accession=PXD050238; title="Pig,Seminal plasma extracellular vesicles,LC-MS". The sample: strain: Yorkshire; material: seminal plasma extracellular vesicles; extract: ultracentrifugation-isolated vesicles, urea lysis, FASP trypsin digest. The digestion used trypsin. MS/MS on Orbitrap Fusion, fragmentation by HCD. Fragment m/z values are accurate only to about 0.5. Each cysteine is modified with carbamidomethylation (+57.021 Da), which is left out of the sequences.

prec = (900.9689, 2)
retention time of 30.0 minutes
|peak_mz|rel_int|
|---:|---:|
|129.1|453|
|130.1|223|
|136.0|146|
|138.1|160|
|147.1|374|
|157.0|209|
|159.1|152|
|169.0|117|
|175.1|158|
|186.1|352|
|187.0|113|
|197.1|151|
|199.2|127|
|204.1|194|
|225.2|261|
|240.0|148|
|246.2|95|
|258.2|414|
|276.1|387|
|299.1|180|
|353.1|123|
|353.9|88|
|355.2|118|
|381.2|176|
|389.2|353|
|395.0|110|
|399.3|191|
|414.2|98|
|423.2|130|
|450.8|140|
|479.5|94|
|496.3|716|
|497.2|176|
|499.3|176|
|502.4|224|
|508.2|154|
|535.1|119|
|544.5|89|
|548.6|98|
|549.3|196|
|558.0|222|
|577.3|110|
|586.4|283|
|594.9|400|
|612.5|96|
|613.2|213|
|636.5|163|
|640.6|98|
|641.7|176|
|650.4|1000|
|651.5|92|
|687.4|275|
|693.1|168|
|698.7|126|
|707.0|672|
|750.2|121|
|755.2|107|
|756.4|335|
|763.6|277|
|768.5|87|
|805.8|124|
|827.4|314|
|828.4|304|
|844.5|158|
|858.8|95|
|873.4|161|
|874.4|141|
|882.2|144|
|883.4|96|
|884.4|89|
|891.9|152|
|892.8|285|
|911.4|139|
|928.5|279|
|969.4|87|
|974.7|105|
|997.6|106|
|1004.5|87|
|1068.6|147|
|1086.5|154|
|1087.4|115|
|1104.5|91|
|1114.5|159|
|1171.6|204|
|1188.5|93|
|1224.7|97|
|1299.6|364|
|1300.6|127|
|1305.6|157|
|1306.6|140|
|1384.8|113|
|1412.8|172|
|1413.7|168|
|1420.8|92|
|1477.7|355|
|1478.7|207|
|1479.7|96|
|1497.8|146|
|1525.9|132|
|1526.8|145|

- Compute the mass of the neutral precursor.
  First m/z − 1.00728, then × 2: 1799.923 Da.

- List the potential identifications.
  SHRDPYATSVGQLIEK
Assignment confidence: 0.99

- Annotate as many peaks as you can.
  b12^2 (650.4) | b4 (496.3) | b13^2 (707.0) | y1-H2O (129.1) | y2-H2O (258.2) | y2 (276.1) | y1 (147.1) | b12 (1299.6) | y3 (389.2) | b6 (756.4) | b7 (827.4) | b8 (928.5) | y6 (687.4) | b2 (225.2) | y4 (502.4) | b11 (1171.6) | b3 (381.2) | b4 isotope (497.2) | b13 (1412.8) | b13 isotope (1413.7) | y8 (873.4) | b10 (1114.5) | y12 (1305.6) | precursor-H2O^2 (891.9) | a2 (197.1) | imm(Y) (136.0) | b14 isotope (1526.8) | y12 isotope (1306.6) | b14 (1525.9) | b12 isotope (1300.6) | a3 (353.1) | a13 (1384.8) | b9-H2O (997.6) | y9 (974.7) | y13 (1420.8) | y7-H2O (768.5)

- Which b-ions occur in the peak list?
  b2, b3, b4, b6, b7, b8, b10, b11, b12, b13 and b14.